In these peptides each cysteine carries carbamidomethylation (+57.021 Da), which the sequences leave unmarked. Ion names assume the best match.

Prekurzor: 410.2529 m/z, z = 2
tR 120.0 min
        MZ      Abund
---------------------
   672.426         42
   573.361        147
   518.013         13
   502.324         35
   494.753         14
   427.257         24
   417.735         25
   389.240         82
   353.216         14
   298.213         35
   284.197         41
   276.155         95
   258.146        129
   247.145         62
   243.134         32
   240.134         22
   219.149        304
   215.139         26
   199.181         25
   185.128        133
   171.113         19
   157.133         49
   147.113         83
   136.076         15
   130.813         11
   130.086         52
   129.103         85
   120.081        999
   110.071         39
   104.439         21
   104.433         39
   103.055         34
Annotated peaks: y1 = 147.113, y2 = 276.155, y3 = 389.240, y4 = 502.324, y5 = 573.361, y6 = 672.426, b2 = 247.145, y1-H2O = 129.103, y1-NH3 = 130.086, y2-H2O = 258.146, a2 = 219.149, int. AL-CO = 157.133, int. VA = 171.113, int. AL = 185.128, int. LE-CO = 215.139, int. LE = 243.134, int. VAL = 284.197, int. ALL = 298.213, int. ALLE = 427.257, imm. F = 120.081
Best candidate: FVALLEK - 99%
Modifications: none
Calculated mass: 818.4902 Da
Precursor error: +1.3 ppm
Explained intensity: 90%
Protein match: GTP cyclohydrolase FolE2 (folE2, Q7WL36)
Position in protein: 71-77
Taxon: Bordetella bronchiseptica
Observed mass: 818.491 Da
Residues the ladder does not order: none

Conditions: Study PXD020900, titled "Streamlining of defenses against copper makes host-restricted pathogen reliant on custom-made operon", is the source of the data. Organism of origin: Bordetella bronchiseptica. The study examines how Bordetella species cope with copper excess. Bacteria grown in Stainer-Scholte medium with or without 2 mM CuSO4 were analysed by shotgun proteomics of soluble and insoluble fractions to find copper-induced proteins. Recorded for this sample: material: cells; medium: Stainer-Scholte medium. Enzymatic digestion was performed using trypsin. The mass spectrometer was Q Exactive.